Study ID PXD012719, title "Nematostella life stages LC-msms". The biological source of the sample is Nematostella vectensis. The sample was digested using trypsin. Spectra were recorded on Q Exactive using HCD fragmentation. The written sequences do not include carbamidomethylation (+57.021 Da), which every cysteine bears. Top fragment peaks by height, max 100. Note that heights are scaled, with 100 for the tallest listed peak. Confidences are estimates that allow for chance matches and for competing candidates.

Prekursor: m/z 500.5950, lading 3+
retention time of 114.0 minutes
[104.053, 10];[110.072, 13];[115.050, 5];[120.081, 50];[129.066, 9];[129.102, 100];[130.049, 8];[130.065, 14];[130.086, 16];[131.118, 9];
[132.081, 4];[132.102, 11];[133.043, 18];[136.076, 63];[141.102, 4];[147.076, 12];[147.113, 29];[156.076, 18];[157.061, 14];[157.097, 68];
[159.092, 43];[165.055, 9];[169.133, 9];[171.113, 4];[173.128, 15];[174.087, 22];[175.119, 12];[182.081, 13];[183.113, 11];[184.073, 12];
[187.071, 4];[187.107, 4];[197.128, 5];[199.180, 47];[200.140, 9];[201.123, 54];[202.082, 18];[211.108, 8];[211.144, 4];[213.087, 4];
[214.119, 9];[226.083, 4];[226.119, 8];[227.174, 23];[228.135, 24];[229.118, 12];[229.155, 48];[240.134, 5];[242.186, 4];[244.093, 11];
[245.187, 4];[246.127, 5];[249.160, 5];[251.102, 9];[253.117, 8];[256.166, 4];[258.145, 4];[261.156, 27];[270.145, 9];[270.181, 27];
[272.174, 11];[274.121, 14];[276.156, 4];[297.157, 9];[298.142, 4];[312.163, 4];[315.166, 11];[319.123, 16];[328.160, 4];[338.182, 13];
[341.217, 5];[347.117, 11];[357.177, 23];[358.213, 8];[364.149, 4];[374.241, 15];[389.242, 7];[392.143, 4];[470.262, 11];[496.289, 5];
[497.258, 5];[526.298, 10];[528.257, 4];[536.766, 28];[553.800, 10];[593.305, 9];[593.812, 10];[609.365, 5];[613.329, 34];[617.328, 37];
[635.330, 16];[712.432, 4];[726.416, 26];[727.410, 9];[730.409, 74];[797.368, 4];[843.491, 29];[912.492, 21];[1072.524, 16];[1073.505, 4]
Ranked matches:
1. NSLLCWLSHLEK - secure
Modifications: only the fixed ones | Elemental formula: C67H106N18O19S | Error: +2.0 ppm | Share of listed intensity explained: 31% | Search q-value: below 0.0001 | Taxon: Nematostella vectensis | Order not fixed by the main ion series: N1-S2
Labelled peaks:
m/z 147.113: y(1)
m/z 276.156: y(2)
m/z 389.242: y(3)
m/z 526.298: y(4)
m/z 613.329: y(5)
m/z 726.416: y(6)
m/z 912.492: y(7)
m/z 1072.524: y(8)
m/z 536.766: y(8)²⁺
m/z 593.305: y(9)²⁺
m/z 202.082: b(2)
m/z 315.166: b(3)
m/z 129.102: y(1)-H2O
m/z 130.086: y(1)-NH3
m/z 258.145: y(2)-H2O
m/z 528.257: y(8)-NH3²⁺
m/z 184.073: b(2)-H2O
m/z 297.157: b(3)-H2O
m/z 298.142: b(3)-NH3
m/z 174.087: a(2)
m/z 338.182: internal-LSH
m/z 110.072: Imm-H
m/z 133.043: Imm-C(cam)
m/z 159.092: Imm-W
m/z 593.812: y(9)²⁺+i